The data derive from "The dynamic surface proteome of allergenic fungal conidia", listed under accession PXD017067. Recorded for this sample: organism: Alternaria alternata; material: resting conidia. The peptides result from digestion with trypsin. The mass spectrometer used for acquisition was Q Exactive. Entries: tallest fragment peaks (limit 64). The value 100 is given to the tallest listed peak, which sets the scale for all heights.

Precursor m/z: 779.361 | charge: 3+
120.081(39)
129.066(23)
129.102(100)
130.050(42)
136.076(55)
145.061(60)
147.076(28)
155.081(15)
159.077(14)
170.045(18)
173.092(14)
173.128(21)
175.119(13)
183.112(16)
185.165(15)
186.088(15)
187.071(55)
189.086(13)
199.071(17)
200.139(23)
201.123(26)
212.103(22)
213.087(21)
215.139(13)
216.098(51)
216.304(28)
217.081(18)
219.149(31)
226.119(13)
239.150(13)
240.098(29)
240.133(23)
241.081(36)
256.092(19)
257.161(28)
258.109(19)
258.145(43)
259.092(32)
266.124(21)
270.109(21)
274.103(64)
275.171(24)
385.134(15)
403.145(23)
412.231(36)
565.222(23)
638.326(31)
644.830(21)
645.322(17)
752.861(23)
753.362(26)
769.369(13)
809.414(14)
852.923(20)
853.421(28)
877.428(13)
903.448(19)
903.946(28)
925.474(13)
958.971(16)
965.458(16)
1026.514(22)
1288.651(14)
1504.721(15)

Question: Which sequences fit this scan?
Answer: SGEEQTSLTDYVTRMPEHQK - probable

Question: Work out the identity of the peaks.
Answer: 275.171 = y2, 412.231 = y3, 638.326 = y5, 769.369 = y6, 925.474 = y7, 1026.514 = y8, 1288.651 = y10, 644.830 = y10(2+), 1504.721 = y12, 752.861 = y12(2+), 809.414 = y13(2+), 852.923 = y14(2+), 903.448 = y15(2+), 145.061 = b2, 274.103 = b3, 403.145 = b4, 129.102 = y1-H2O, 257.161 = y2-H2O, 258.145 = y2-NH3, 958.971 = y16-NH3(2+), 256.092 = b3-H2O, 385.134 = b4-H2O, 136.076 = Y immonium, 753.362 = y12(2+) M+1, 853.421 = y14(2+) M+1, 903.946 = y15(2+) M+1